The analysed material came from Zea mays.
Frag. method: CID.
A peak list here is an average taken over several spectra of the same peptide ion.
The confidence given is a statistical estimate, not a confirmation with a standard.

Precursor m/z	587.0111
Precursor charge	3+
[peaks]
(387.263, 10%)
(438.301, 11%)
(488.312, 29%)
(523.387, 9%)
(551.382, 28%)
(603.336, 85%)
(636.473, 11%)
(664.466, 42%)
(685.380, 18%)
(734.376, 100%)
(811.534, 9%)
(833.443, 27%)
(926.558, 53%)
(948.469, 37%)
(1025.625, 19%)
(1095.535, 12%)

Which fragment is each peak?
  387.263 y3
  488.312 y4
  603.336 y5
  734.376 y6
  833.443 y7
  948.469 y8
  1095.535 y9
  438.301 b4
  551.382 b5
  664.466 b6
  811.534 b7
  926.558 b8
  1025.625 b9
  523.387 a5
  636.473 a6
  685.380 internal PVLLFD

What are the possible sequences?
KLPVLLFDVMDTLVR
Confidence: 99%

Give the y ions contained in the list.
y3, y4, y5, y6, y7, y8 and y9.